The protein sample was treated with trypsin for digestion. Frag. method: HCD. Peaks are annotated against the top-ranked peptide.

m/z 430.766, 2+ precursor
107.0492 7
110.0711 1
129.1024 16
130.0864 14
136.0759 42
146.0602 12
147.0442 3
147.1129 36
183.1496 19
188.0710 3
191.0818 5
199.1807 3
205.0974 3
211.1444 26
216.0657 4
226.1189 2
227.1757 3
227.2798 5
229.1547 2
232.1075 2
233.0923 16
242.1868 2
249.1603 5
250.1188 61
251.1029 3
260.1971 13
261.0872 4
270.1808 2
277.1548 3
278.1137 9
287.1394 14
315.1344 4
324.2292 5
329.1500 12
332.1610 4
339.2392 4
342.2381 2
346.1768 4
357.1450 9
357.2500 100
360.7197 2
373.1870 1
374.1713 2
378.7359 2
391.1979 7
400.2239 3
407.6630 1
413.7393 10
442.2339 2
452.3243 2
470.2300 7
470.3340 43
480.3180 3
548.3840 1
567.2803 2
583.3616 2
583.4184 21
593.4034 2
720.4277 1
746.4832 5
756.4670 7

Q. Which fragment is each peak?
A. 147.1129 -> y_1 | 260.1971 -> y_2 | 357.2500 -> y_3 | 470.3340 -> y_4 | 583.4184 -> y_5 | 746.4832 -> y_6 | 278.1137 -> b_2 | 391.1979 -> b_3 | 129.1024 -> y_1-H2O | 130.0864 -> y_1-NH3 | 242.1868 -> y_2-H2O | 339.2392 -> y_3-H2O | 452.3243 -> y_4-H2O | 261.0872 -> b_2-NH3 | 373.1870 -> b_3-H2O | 374.1713 -> b_3-NH3 | 250.1188 -> a_2 | 183.1496 -> int(LP-CO) | 199.1807 -> int(LL-CO) | 211.1444 -> int(LP) | 227.1757 -> int(LL) | 249.1603 -> int(YL-CO) | 277.1548 -> int(YL) | 324.2292 -> int(LLP) | 136.0759 -> imm. Y

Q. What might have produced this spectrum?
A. NYLLPLK
Probability correct: 0.99

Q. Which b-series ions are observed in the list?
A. b2 and b3.

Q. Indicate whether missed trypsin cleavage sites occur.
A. Zero.

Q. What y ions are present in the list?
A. y1, y2, y3, y4, y5 and y6.

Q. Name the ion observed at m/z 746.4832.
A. Identity of m/z 746.4832: y_6 - the last 6 residues (YLLPLK), charge 1+.